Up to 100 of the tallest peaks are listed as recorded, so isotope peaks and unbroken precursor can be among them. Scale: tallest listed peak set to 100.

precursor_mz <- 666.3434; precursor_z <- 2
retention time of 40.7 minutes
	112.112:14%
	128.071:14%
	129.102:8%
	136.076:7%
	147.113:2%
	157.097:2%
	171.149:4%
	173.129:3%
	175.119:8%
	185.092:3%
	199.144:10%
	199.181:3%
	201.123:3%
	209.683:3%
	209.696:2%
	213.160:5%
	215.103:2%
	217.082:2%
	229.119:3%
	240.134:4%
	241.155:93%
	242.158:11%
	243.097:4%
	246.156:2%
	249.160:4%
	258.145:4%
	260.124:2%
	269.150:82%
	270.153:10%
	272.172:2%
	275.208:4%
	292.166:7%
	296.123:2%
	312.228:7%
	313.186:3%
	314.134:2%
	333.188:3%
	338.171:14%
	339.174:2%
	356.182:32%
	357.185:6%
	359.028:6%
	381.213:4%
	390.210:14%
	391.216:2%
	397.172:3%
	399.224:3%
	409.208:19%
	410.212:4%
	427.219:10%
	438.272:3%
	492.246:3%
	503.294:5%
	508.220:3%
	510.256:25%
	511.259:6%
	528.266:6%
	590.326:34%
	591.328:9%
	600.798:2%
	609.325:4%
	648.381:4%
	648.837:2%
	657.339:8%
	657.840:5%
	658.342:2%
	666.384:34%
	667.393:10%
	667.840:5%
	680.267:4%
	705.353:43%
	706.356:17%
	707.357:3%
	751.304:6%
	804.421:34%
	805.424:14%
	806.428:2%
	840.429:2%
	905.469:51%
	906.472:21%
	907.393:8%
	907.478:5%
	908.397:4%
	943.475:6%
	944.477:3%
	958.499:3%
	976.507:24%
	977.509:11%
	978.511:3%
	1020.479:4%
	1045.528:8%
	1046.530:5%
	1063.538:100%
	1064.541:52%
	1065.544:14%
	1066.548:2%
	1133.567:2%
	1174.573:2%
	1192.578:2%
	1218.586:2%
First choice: [Delta:H(2)C(2)]-LESATVDSLGSAR
Est. probability: 0.85
Other possibilities: none close
Monoisotopic mass: 1330.6729 Da | Precursor error: -0.5 ppm | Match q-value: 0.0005 | From protein: Chaperonin GroEL 1 (groEL1, Q05972) | Location: 308-320 | Taxon: Synechocystis sp. | Stretches of unproven order: none
Ions assigned: a_1 = 112.112, int. TV-CO = 173.129, y_1 = 175.119, int. TV = 201.123, int. VD = 215.103, int. ES = 217.082, int. SLG-H2O = 240.134, a_2 = 241.155, a_2 isotope = 242.158, y_2 = 246.156, int. SLG = 258.145, int. SAT = 260.124, b_2 = 269.150, b_2 isotope = 270.153, y_3 = 333.188, b_3-H2O = 338.171, b_3-H2O isotope = 339.174, b_3 = 356.182, b_3 isotope = 357.185, y_4 = 390.210, y_4 isotope = 391.216, a_4 = 399.224, b_4-H2O = 409.208, b_4-H2O isotope = 410.212, b_4 = 427.219, y_5 = 503.294, b_5-H2O = 510.256, b_5-H2O isotope = 511.259, b_5 = 528.266, y_6 = 590.326, y_6 isotope = 591.328, b_6-H2O = 609.325, prec-H2O²⁺ = 657.339, prec-H2O²⁺ isotope = 657.840, prec-H2O²⁺ 2nd isotope = 658.342, y_7 = 705.353, y_7 isotope = 706.356, y_7 2nd isotope = 707.357, y_8 = 804.421, y_8 isotope = 805.424, y_8 2nd isotope = 806.428, y_9 = 905.469, y_9 isotope = 906.472, y_9 2nd isotope = 907.478, y_10-H2O = 958.499, y_10 = 976.507, y_10 isotope = 977.509, y_10 2nd isotope = 978.511, y_11-H2O = 1045.528, y_11-H2O isotope = 1046.530, y_11 = 1063.538, y_11 isotope = 1064.541, y_11 2nd isotope = 1065.544, y_11 3rd isotope = 1066.548, y_12-H2O = 1174.573, y_12 = 1192.578

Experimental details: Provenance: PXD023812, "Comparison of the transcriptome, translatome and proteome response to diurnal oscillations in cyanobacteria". The sample originates from Synechocystis sp. PCC 6803 substr. GT-I. Sample details: strain: PCC 6803 substrain GT-I; material: cells; medium: BG-11; setting: turbidostat photobioreactor, artificial day-night light regime, 7% CO2. Enzymatic digestion was performed using trypsin. Run on Q Exactive HF, fragmented with HCD.